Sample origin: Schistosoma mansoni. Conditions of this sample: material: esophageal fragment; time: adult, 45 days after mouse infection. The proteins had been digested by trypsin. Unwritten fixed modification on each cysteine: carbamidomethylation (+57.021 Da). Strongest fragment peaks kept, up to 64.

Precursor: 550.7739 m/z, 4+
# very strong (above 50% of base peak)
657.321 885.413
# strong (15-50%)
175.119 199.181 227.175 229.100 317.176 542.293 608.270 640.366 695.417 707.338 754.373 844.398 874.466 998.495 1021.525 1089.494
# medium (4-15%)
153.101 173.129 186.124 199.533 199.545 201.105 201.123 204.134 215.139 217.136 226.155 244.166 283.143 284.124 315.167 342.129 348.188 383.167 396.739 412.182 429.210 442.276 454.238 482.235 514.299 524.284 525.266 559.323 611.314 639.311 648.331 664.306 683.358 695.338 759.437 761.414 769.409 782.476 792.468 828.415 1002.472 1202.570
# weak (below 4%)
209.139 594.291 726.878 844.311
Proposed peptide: KGENIDPMLLSGTHVMEGSGK (near certain, 99%)
Mods: none
Chemical formula: C92H154N26O32S2
Monoisotopic mass: 2199.0664 Da
Source protein: Calcium-transporting ATPase (A0A5K4FAG2)
Position in protein: 214-234
Measured neutral mass: 2199.066 Da
Order not shown by the fragments: K1-G2, G12-T13, M16-E17, G18-S19, G20-K21
Assignments:
- 204.134: y2+
- 348.188: y4+
- 608.270: y6+
- 707.338: y7+
- 844.398: y8+
- 1002.472: y10+
- 1089.494: y11+
- 186.124: b2+
- 315.167: b3+
- 429.210: b4+
- 542.293: b5+
- 657.321: b6+
- 754.373: b7+
- 885.413: b8+
- 998.495: b9+
- 412.182: b4-NH3+
- 524.284: b5-H2O+
- 525.266: b5-NH3+
- 639.311: b6-H2O+
- 514.299: a5+
- 173.129: int LS-CO
- 199.181: int LL-CO
- 201.105: int PM-CO
- 201.123: int LS
- 227.175: int LL
- 229.100: int PM
- 383.167: int SGTH